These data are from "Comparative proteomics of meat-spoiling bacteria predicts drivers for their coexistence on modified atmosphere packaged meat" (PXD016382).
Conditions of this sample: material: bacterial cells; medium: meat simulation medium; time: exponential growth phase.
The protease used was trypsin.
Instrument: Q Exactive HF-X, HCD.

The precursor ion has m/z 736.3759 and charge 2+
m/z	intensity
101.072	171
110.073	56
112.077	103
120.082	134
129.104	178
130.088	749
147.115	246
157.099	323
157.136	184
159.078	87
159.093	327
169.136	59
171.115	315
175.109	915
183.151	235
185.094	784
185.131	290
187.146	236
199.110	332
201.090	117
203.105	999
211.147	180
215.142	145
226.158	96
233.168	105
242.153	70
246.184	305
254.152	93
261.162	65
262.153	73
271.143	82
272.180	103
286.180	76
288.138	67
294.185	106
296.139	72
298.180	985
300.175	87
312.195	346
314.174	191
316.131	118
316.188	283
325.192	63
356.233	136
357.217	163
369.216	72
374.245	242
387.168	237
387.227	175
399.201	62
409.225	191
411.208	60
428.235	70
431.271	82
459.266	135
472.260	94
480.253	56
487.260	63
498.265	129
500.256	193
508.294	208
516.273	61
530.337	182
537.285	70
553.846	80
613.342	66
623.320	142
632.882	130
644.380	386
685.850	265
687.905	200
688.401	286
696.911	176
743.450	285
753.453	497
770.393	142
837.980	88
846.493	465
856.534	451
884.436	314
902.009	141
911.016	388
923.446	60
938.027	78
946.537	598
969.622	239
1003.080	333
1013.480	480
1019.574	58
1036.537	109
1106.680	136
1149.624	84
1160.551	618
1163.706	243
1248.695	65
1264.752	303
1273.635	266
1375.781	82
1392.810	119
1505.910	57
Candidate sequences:
1. TPLFENFDVFSR (near certain)
Mods: none
Elemental formula: C69H98N16O20
Theoretical neutral mass: 1470.7143 Da
Mass error: +15.6 ppm
Matched intensity: 19%
Residues the ladder does not order: S11-R12
Interpreted peaks: 120.08 Imm-F, 171.12 a2, 199.11 b2, 262.15 y2, 294.19 b3-18, 312.20 b3, 409.23 y3, 431.27 a4, 459.27 b4, 508.29 y4, 623.32 y5, 685.85 y11^2, 770.39 y6, 884.44 y7, 1013.48 y8, 1160.55 y9, 1273.64 y10
Probably co-isolated: TTLAEWLQTGHILVNGVQVK (3+), giving 147.12 y1, 203.11 b2, 246.18 y2, 316.19 b3, 374.25 y3, 387.23 b4, 516.27 b5, 530.34 y5, 644.38 y6, 743.45 y7, 856.53 y8, 969.62 y9, 1106.68 y10, 1163.71 y11, 1264.75 y12, 1392.81 y13